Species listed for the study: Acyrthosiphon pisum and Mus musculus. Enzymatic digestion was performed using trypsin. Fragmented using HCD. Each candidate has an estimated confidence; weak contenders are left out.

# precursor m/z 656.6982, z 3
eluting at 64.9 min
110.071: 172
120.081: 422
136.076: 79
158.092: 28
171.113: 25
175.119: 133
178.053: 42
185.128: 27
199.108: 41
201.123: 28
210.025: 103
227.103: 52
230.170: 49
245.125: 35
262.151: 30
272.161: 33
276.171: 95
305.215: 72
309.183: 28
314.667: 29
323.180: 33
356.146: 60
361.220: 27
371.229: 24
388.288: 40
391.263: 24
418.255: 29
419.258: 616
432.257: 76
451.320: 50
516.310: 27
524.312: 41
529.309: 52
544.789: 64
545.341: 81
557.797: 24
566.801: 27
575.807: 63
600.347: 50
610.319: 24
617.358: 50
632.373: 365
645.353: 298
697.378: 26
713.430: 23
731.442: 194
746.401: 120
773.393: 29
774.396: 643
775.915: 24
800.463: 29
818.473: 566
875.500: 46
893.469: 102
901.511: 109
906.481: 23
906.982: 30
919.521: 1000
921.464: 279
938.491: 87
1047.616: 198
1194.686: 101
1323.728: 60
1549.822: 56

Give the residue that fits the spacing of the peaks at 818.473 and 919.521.
The observed gap, 101.048, agrees with the residue mass of threonine (T), 101.048.

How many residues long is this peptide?
Residue count: 15.

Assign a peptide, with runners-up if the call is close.
NPEEFK[TMTpro]TSVSLAVSR
Estimated confidence: near certain, 99%

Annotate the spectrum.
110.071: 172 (?)
120.081: 422 (Imm-F)
136.076: 79 (?)
158.092: 28 (y1-NH3)
171.113: 25 (internal AV)
175.119: 133 (y1)
178.053: 42 (?)
185.128: 27 (internal LA)
199.108: 41 (internal PE-CO)
201.123: 28 (internal SL)
210.025: 103 (?)
227.103: 52 (internal PE)
230.170: 49 (?)
245.125: 35 (y2-NH3)
262.151: 30 (y2)
272.161: 33 (internal SLA)
276.171: 95 (?)
305.215: 72 (cleaved tag)
309.183: 28 (?)
314.667: 29 (?)
323.180: 33 (?)
356.146: 60 (internal PEE)
361.220: 27 (y3)
371.229: 24 (internal VSLA)
388.288: 40 (?)
391.263: 24 (?)
418.255: 29 (?)
419.258: 616 (?)
432.257: 76 (y4)
451.320: 50 (?)
516.310: 27 (?)
524.312: 41 (?)
529.309: 52 (?)
544.789: 64 (?)
545.341: 81 (y5)
557.797: 24 (?)
566.801: 27 (b7-H2O^2+)
575.807: 63 (b7^2+)
600.347: 50 (?)
610.319: 24 (b8-H2O^2+)
617.358: 50 (?)
632.373: 365 (y6)
645.353: 298 (?)
697.378: 26 (?)
713.430: 23 (y7-H2O)
731.442: 194 (y7)
746.401: 120 (?)
773.393: 29 (?)
774.396: 643 (?)
775.915: 24 (?)
800.463: 29 (y8-H2O)
818.473: 566 (y8)
875.500: 46 (?)
893.469: 102 (?)
901.511: 109 (y9-H2O)
906.481: 23 (?)
906.982: 30 (?)
919.521: 1000 (y9)
921.464: 279 (?)
938.491: 87 (?)
1047.616: 198 (?)
1194.686: 101 (?)
1323.728: 60 (?)
1549.822: 56 (?)

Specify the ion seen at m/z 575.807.
Ion: b7^2+. m/z: 575.807. Corresponds to the first 7 residues (NPEEFKT), charge 2+.